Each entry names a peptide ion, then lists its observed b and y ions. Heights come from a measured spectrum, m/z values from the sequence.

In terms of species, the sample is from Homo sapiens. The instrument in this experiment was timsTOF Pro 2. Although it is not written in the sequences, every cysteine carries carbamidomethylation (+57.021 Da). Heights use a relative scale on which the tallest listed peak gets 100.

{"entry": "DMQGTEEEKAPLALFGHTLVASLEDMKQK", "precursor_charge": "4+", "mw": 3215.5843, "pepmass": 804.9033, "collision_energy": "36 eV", "mz_array": [375.133, 403.266, 432.155, 446.234, 489.750, 525.268, 533.202, 534.307, 560.235, 608.761, 649.334, 665.303, 681.869, 700.822, 757.364, 778.376, 778.909, 791.288, 830.898, 852.443, 891.460, 908.985, 920.330, 927.938, 944.503, 978.492, 1001.046, 1035.004, 1049.530, 1049.572, 1084.538, 1216.515, 1261.682, 1513.720], "intensity_array": [74, 69, 39, 64, 74, 78, 50, 34, 71, 100, 46, 51, 81, 69, 47, 81, 56, 57, 76, 57, 18, 82, 11, 34, 47, 37, 39, 56, 50, 65, 81, 67, 22, 10], "label": ["b3", "y3", "b4", "y7²⁺", "y8²⁺", "y9²⁺", "b5", "y4", "b10²⁺", "b11²⁺", "y5", "b12²⁺", "y12²⁺", "b13²⁺", "b14²⁺", "y6", "y14²⁺", "b7", "b15²⁺", "y15²⁺", "y7", "y16²⁺", "b8", "b17²⁺", "y17²⁺", "y8", "y18²⁺", "b19²⁺", "y9", "y19²⁺", "b20²⁺", "b11", "y11", "b14"]}

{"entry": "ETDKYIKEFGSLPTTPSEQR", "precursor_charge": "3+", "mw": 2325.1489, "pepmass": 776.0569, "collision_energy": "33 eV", "mz_array": [303.178, 346.124, 432.220, 458.230, 514.772, 558.288, 577.790, 606.301, 616.305, 637.283, 649.817, 660.333, 706.359, 717.353, 750.367, 754.885, 788.902, 805.409, 818.400, 845.444, 855.933, 878.462, 915.453, 926.976, 1007.504, 1028.537, 1048.537, 1115.569, 1154.573, 1172.591, 1298.626, 1411.710], "intensity_array": [34, 25, 26, 44, 36, 34, 58, 42, 59, 32, 32, 56, 100, 21, 29, 34, 16, 27, 15, 57, 27, 5, 78, 12, 25, 17, 27, 23, 10, 5, 6, 17], "label": ["y2", "b3", "y3", "y8²⁺", "y9²⁺", "y10²⁺", "b9²⁺", "b10²⁺", "y5", "b5", "b11²⁺", "y12²⁺", "b12²⁺", "y6", "b6", "b13²⁺", "y14²⁺", "b14²⁺", "y7", "y15²⁺", "b15²⁺", "b7", "y8", "y16²⁺", "b8", "y9", "y18²⁺", "y10", "b9", "y11", "b11", "b12"]}

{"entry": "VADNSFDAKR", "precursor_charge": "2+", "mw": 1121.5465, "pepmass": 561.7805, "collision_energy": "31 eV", "mz_array": [286.140, 374.251, 489.278, 636.346, 723.378, 749.310, 837.421, 948.442, 952.448, 1023.485], "intensity_array": [54, 47, 50, 59, 100, 36, 80, 56, 52, 76], "label": ["b3", "y3", "y4", "y5", "y6", "b7", "y7", "b9", "y8", "y9"]}

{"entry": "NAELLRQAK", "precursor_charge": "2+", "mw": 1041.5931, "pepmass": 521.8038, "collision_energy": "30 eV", "mz_array": [218.150, 315.130, 346.208, 428.214, 502.310, 541.298, 615.394, 697.399, 728.478, 825.458, 857.520, 896.495, 928.557], "intensity_array": [13, 19, 17, 15, 27, 10, 100, 5, 63, 13, 83, 31, 25], "label": ["y2", "b3", "y3", "b4", "y4", "b5", "y5", "b6", "y6", "b7", "y7", "b8", "y8"]}

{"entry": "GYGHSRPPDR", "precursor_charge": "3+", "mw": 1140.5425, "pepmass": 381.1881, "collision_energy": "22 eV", "mz_array": [221.092, 320.680, 329.656, 364.196, 387.199, 415.172, 432.725, 461.236, 484.251, 502.204, 542.768, 658.306, 727.385], "intensity_array": [13, 25, 16, 18, 5, 6, 14, 100, 13, 8, 13, 11, 11], "label": ["b2", "y5²⁺", "b6²⁺", "y6²⁺", "y3", "b4", "y7²⁺", "y8²⁺", "y4", "b5", "y9²⁺", "b6", "y6"]}

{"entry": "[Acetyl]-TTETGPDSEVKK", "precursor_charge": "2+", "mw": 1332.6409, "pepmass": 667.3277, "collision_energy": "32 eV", "mz_array": [275.208, 374.156, 374.276, 475.203, 503.319, 532.225, 590.351, 705.378, 802.430, 859.452, 960.500, 1059.448, 1089.542, 1190.590], "intensity_array": [33, 39, 13, 17, 50, 23, 34, 35, 95, 39, 100, 21, 32, 19], "label": ["y2", "b3", "y3", "b4", "y4", "b5", "y5", "y6", "y7", "y8", "y9", "b10", "y10", "y11"]}

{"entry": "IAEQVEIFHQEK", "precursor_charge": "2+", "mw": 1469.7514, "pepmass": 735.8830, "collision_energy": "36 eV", "mz_array": [314.171, 404.214, 442.230, 541.273, 541.298, 670.341, 688.341, 783.425, 801.425, 930.468, 930.493, 1029.536, 1067.552, 1157.595, 1195.611, 1286.638, 1324.653, 1357.675], "intensity_array": [68, 59, 86, 61, 34, 100, 40, 55, 38, 45, 55, 51, 33, 18, 32, 16, 30, 46], "label": ["b3", "y3", "b4", "y4", "b5", "b6", "y5", "b7", "y6", "y7", "b8", "y8", "b9", "y9", "b10", "y10", "b11", "y11"]}

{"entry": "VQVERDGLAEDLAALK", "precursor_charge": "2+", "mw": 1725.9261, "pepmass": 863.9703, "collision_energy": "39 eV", "mz_array": [331.234, 515.355, 727.373, 759.425, 830.462, 968.516, 1097.559, 1115.594, 1212.585, 1396.707], "intensity_array": [96, 97, 36, 53, 77, 100, 70, 18, 63, 38], "label": ["y3", "y5", "b6", "y7", "y8", "b9", "b10", "y11", "b11", "b13"]}

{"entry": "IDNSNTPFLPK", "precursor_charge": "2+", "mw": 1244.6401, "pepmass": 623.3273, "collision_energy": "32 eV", "mz_array": [244.166, 544.236, 645.284, 702.419, 816.461, 889.405, 1017.536, 1132.563], "intensity_array": [65, 44, 32, 100, 15, 67, 7, 8], "label": ["y2", "b5", "b6", "y6", "y7", "b8", "y9", "y10"]}

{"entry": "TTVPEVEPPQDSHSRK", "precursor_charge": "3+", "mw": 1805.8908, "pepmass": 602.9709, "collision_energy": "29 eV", "mz_array": [203.103, 302.171, 399.224, 477.741, 526.268, 527.305, 528.266, 590.789, 614.337, 627.335, 640.323, 704.844, 729.364, 753.371, 802.905, 830.900, 853.429, 853.430, 857.422, 954.475, 1051.528, 1180.571, 1279.639, 1408.682], "intensity_array": [5, 8, 5, 6, 30, 4, 3, 11, 9, 4, 9, 9, 5, 100, 12, 3, 4, 4, 3, 7, 11, 2, 1, 4], "label": ["b2", "b3", "b4", "y8²⁺", "y9²⁺", "y4", "b5", "y10²⁺", "y5", "b6", "y11²⁺", "y12²⁺", "y6", "y13²⁺", "y14²⁺", "b15²⁺", "y15²⁺", "b8", "y7", "y8", "y9", "y10", "y11", "y12"]}

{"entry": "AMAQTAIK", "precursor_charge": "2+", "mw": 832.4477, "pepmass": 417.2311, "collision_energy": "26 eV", "mz_array": [203.085, 260.197, 331.234, 432.282, 503.228, 560.340, 574.265, 631.377, 687.349, 762.418], "intensity_array": [15, 11, 6, 29, 10, 14, 2, 100, 9, 33], "label": ["b2", "y2", "y3", "y4", "b5", "y5", "b6", "y6", "b7", "y7"]}